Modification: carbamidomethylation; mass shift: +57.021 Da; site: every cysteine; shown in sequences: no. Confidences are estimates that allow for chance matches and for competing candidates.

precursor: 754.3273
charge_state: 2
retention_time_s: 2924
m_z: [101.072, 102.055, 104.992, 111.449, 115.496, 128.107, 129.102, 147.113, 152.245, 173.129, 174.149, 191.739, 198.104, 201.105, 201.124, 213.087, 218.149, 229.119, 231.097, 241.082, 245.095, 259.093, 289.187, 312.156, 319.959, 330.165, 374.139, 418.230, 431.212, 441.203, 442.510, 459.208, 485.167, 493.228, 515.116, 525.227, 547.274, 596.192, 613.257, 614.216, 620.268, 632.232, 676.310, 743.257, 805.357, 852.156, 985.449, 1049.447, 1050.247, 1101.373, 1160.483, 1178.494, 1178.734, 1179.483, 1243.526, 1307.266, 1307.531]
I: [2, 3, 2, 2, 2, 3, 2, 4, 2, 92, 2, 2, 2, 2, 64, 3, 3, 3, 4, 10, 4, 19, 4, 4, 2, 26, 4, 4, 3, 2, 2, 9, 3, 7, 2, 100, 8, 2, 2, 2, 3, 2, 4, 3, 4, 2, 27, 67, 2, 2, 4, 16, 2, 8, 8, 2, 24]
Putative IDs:
* TVEEPM(ox)EEEEAAK (99%)
Elemental formula: C61H98N14O28S
Precursor error: +0.3 ppm
Intensity explained: 89%
Protein: Endoplasmin (HSP90B1, P14625)
Location: 288-300
Precursor neutral mass: 1506.640 Da
Order not shown by the fragments: T1-V2, P5-M6
Ions assigned:
  102.055 Imm-E
  129.102 y(1)-H2O
  147.113 y(1)
  173.129 a(2)
  201.124 b(2)
  218.149 y(2)
  229.119 int VE
  231.097 int EE-CO
  241.082 int EE-H2O
  245.095 int PM(ox)
  259.093 int EE
  289.187 y(3)
  312.156 b(3)-H2O
  330.165 b(3)
  374.139 int EPM(ox)
  418.230 y(4)
  431.212 a(4)
  441.203 b(4)-H2O
  459.208 b(4)
  493.228 y(9)-CH4SO(2+)
  525.227 y(9)(2+)
  547.274 y(5)
  676.310 y(6)
  805.357 y(7)
  985.449 y(9)-CH4SO
  1049.447 y(9)
  1160.483 y(10)-H2O
  1178.494 y(10)
  1243.526 y(11)-CH4SO
  1307.531 y(11)

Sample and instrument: This one is from Homo sapiens. Experimental condition: method: Q Exactive, LC-MS/MS. Method used for fragmentation: HCD.